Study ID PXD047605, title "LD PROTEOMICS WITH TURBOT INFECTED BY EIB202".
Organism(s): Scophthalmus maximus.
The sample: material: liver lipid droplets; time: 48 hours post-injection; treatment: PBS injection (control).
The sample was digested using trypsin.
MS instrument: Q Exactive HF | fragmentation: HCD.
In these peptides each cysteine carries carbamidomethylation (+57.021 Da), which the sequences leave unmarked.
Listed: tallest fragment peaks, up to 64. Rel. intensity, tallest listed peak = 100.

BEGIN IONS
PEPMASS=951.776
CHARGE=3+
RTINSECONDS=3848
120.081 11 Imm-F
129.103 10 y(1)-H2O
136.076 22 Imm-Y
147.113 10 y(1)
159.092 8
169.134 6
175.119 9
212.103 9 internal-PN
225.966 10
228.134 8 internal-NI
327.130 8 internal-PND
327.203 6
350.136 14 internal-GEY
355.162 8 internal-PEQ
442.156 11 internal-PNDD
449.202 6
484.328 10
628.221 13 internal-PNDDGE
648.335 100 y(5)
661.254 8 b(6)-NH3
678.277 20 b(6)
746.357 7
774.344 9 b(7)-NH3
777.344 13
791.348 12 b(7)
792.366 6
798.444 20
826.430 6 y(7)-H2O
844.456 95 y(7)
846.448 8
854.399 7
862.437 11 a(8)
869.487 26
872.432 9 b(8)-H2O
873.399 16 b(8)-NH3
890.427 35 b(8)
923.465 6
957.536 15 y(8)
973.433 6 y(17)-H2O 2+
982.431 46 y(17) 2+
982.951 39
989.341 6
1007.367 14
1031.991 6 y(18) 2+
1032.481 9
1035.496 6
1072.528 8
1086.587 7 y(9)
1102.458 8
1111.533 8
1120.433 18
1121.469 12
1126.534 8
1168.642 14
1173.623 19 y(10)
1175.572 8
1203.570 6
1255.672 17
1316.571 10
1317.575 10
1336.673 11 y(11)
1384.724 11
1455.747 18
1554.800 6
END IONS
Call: SSEM(ox)NILVPNDDGEYSELPVPEQFK, probability 90%